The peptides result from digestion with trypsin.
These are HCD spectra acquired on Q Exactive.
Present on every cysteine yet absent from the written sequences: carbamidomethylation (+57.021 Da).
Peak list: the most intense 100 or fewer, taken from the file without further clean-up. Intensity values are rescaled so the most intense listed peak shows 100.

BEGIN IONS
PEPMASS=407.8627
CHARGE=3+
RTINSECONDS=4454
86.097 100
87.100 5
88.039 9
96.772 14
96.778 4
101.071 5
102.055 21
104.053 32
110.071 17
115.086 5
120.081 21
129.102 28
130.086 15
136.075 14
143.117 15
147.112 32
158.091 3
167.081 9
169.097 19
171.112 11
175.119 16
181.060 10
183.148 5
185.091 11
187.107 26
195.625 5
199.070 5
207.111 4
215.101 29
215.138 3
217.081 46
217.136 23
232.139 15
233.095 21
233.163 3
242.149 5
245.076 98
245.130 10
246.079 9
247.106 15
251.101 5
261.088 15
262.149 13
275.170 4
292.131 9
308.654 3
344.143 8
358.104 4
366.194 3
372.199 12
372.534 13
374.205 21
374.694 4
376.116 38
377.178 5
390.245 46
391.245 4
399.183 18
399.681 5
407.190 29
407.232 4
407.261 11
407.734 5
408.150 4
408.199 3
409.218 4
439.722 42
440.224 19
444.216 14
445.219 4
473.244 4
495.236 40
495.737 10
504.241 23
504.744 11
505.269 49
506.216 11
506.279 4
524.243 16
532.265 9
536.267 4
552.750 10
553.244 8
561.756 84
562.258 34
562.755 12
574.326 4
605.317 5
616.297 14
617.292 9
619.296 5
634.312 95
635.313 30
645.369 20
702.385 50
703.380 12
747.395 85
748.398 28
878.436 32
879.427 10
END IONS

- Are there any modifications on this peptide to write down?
  No, there is none to report.

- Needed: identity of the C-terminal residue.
  K = lysine.

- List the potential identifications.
  - VDEMLEDSRK (0.99)

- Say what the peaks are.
  immonium L/I = 86.097, immonium L/I M+1 = 87.100, immonium D = 88.039, immonium E = 102.055, immonium M = 104.053, y1-H2O = 129.102, y1-NH3 = 130.086, y1 = 147.112, a2 = 187.107, y3^2 = 195.625, b2 = 215.101, DE-CO internal = 217.081, ML-CO internal = 217.136, EM-CO internal = 233.095, DE internal = 245.076, ML internal = 245.130, DE internal M+1 = 246.079, EM internal = 261.088, y5-H2O^2 = 308.654, b3 = 344.143, DEM-H2O internal = 358.104, y6^2 = 374.205, DEM internal = 376.116, y3 = 390.245, y3 M+1 = 391.245, y7^2 = 439.722, y7^2 M+1 = 440.224, y8-H2O^2 = 495.236, y8-H2O^2 M+1 = 495.737, y8^2 = 504.241, y8^2 M+1 = 504.744, y4 = 505.269, y9-H2O^2 = 552.750, y9-NH3^2 = 553.244, y9^2 = 561.756, y9^2 M+1 = 562.258, y9^2 M+2 = 562.755, y5-H2O = 616.297, y5-NH3 = 617.292, y5 = 634.312, y5 M+1 = 635.313, y6 = 747.395, y6 M+1 = 748.398, y7 = 878.436

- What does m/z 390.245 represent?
  m/z 390.245: y3, the last 3 residues (SRK), charge 1+.

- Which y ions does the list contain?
  y1, y3, y4, y5, y6, y7, y8 and y9.

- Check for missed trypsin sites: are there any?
  1; cleavage was missed after R9.

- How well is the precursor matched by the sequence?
  From the calculated m/z, 407.8642, an error of -3.6 ppm follows.